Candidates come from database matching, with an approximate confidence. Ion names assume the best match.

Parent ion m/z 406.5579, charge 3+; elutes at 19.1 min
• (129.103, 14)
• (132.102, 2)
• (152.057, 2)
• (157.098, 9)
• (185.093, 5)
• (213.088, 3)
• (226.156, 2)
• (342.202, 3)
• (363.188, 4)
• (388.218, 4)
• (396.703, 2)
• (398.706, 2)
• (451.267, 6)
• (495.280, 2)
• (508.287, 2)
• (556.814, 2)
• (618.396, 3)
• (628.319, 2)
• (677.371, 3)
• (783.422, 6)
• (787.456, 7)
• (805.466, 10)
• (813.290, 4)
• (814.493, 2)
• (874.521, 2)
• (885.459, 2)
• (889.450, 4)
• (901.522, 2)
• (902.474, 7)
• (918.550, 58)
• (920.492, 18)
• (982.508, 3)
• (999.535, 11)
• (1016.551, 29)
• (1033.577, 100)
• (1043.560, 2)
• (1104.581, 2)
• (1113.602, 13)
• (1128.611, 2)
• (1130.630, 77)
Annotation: 132.102 = y1; 618.396 = y5; 918.550 = y8; 1033.577 = y9; 1130.630 = y10; 185.093 = b2; 814.493 = y7-NH3; 901.522 = y8-NH3; 451.267 = y8-NH3(2+); 1016.551 = y9-NH3; 508.287 = y9-H2O(2+); 1113.602 = y10-NH3; 556.814 = y10-H2O(2+); 157.098 = a2; 213.088 = PD internal
Assignment: SPDSGRTRTKL (0.99)
Modified residues: none; Chemical formula: C49H88N18O18; Calculated monoisotopic mass: 1216.6524 Da; Precursor mass error: -0.4 ppm; Explained intensity: 73%; Cleavages seen: 5 of 10; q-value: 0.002; Protein: Lysine-specific demethylase 5A (KDM5A, P29375); Residues: 811-821; Organism: Homo sapiens; Order taken from the database: S4-R6, T7-K10

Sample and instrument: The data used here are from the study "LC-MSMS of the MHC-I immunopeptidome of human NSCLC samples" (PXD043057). Derived from Homo sapiens. Experimental condition: material: lung tumor tissue; clinical group: non-small cell lung carcinoma; extract: MHC class I immunoprecipitation (W6/32), eluted peptides. Prep note: protease digestion skipped. The spectra were recorded on orbitrap.